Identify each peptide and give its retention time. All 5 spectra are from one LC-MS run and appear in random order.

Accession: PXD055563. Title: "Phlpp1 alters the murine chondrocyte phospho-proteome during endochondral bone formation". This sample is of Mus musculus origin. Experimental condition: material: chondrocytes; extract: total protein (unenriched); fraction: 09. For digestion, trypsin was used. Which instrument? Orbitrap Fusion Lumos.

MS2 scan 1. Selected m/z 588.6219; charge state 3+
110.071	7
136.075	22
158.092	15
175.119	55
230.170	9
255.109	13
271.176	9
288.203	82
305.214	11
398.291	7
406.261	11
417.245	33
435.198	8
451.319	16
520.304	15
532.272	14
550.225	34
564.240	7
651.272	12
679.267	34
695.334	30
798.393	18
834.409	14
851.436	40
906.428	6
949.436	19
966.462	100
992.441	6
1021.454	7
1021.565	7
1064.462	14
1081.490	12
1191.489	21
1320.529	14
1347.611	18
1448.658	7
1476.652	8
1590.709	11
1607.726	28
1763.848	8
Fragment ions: 136.075 [imm(Y)] | 158.092 [y1-NH3] | 175.119 [y1] | 271.176 [y2-NH3] | 288.203 [y2] | 305.214 [cleaved tag] | 406.261 [b1] | 417.245 [y3] | 435.198 [int(DRY)] | 520.304 [b2] | 532.272 [y4] | 550.225 [int(YN(deam)DR)] | 564.240 [int(RYDE)] | 695.334 [y5] | 798.393 [b4] | 834.409 [y6-NH3] | 851.436 [y6] | 949.436 [y7-NH3] | 966.462 [y7] | 1064.462 [y8-NH3] | 1081.490 [y8] | 1347.611 [b8] | 1448.658 [a9] | 1476.652 [b9] | 1763.848 [precursor]
Peptide call: (tmtpro)-TNYN(deam)DRYDEIR, very high, 99%
Recorded at 50.7 min

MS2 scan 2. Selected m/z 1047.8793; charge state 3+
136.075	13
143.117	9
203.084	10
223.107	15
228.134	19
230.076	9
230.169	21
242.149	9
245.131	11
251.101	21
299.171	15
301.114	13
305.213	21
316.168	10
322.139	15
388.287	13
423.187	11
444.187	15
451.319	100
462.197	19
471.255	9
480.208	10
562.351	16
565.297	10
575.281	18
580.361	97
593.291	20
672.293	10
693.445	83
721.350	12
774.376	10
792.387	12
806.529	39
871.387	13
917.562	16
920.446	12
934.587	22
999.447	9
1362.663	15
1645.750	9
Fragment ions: 136.075 [imm(Y)] | 203.084 [int(AM)] | 223.107 [a2] | 228.134 [int(NI)] | 230.076 [int(ND)] | 242.149 [int(IQ)] | 245.131 [int(ML)] | 251.101 [b2] | 299.171 [int(GIQ)] | 301.114 [int(NDA)] | 305.213 [cleaved tag] | 316.168 [int(AML)] | 322.139 [b3] | 423.187 [b4] | 451.319 [y1] | 462.197 [b5-H2O] | 480.208 [b5] | 562.351 [y2-H2O] | 565.297 [a6] | 575.281 [b6-H2O] | 580.361 [y2] | 593.291 [b6] | 693.445 [y3] | 721.350 [b7] | 774.376 [b8-H2O] | 792.387 [b8] | 806.529 [y4] | 917.562 [y5-NH3] | 920.446 [b9] | 934.587 [y5] | 1362.663 [b14] | 1645.750 [b17-NH3]
Peptide call: SYATGIQAQGGTNINDAMLMAVQLLEK(tmtpro), very high, 99%
Recorded at 130.7 min

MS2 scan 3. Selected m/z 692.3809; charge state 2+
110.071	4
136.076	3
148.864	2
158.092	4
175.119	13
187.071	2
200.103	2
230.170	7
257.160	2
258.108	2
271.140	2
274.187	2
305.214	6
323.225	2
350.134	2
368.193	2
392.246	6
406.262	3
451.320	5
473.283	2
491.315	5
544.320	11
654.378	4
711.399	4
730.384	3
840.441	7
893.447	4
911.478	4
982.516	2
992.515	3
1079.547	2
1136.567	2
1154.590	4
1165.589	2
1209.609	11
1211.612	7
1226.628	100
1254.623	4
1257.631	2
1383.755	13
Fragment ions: 136.076 [imm(Y)] | 158.092 [y1-NH3] | 175.119 [y1] | 257.160 [y2-NH3] | 258.108 [int(GEA)] | 271.140 [int(AAQ)] | 274.187 [y2] | 305.214 [cleaved tag] | 350.134 [int(YGE)] | 392.246 [b1] | 473.283 [y4] | 491.315 [b2] | 544.320 [y5] | 654.378 [b3] | 711.399 [b4] | 730.384 [y7] | 840.441 [b5] | 893.447 [y8] | 911.478 [b6] | 982.516 [b7] | 992.515 [y9] | 1383.755 [precursor]
Peptide call: (tmtpro)-SVYGEAAQVR, very high, 99%
Recorded at 50.4 min

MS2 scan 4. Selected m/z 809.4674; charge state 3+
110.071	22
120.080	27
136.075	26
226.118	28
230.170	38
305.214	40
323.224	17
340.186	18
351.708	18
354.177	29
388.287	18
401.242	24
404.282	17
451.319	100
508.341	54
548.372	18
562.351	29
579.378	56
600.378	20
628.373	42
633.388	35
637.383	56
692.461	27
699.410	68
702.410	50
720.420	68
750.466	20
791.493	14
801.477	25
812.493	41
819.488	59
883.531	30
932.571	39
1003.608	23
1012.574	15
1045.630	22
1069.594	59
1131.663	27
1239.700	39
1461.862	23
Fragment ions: 136.075 [imm(Y)] | 226.118 [int(PQ)] | 305.214 [cleaved tag] | 354.177 [int(PQQ)] | 451.319 [y1] | 508.341 [y2] | 562.351 [b3] | 579.378 [y3] | 633.388 [b4] | 692.461 [y4] | 702.410 [b5-H2O] | 720.420 [b5] | 791.493 [a6] | 801.477 [b6-H2O] | 819.488 [b6] | 932.571 [b7] | 1003.608 [b8] | 1045.630 [y7] | 1131.663 [b9]
Peptide call: (tmtpro)-GSLASVLAQYSPQQLAGK(tmtpro), very high, 99%
Recorded at 110.6 min

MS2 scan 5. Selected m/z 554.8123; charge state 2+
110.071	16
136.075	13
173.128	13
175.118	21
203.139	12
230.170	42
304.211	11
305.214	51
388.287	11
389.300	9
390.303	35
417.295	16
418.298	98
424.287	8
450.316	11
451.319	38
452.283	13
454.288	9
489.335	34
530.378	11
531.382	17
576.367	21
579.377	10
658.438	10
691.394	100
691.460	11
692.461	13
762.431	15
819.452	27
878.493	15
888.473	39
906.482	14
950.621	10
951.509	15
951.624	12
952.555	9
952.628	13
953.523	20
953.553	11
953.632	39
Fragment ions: 203.139 [y2] | 305.214 [cleaved tag] | 390.303 [a1] | 418.298 [b1] | 489.335 [b2] | 576.367 [b3] | 691.394 [b4] | 762.431 [b5] | 819.452 [b6] | 878.493 [a7] | 888.473 [b7-H2O] | 906.482 [b7]
Peptide call: (tmtpro)-IASN(deam)AGSIA, very high, 99%
Recorded at 67.3 min